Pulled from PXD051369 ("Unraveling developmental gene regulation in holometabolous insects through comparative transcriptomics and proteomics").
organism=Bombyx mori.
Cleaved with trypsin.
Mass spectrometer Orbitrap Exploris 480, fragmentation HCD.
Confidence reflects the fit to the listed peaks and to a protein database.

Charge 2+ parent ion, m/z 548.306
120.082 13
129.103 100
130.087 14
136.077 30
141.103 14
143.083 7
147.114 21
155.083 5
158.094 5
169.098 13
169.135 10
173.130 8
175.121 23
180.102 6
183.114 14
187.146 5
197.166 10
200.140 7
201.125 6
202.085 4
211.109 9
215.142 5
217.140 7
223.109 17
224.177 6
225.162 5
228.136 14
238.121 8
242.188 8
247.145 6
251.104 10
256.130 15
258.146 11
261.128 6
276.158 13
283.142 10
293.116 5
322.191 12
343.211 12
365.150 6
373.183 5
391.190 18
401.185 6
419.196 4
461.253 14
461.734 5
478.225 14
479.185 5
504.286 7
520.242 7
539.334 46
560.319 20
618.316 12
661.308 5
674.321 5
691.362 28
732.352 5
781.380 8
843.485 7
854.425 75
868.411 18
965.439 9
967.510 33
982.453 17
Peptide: KLYMVGQTR
Assignment confidence: 0.99
Molecular formula: C48H82N14O13S
Backbone bonds with an ion: 6 of 8
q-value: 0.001
Observed mass: 1094.597 Da
Order not shown by the fragments: G6-T8
Fragment ions: imm. Y (136.077) | y1-NH3 (158.094) | y1 (175.121) | b2-H2O (224.177) | b2-NH3 (225.162) | b2 (242.188) | y4 (461.253) | y5 (560.319) | y6 (691.362) | y7 (854.425) | y8 (967.510)
Probably mixed in: INSYNIDEK (2+), giving y1 (147.114) | b2 (228.136) | y2 (276.158) | y5 (618.316) | y6 (781.380) | y7 (868.411) | y8 (982.453)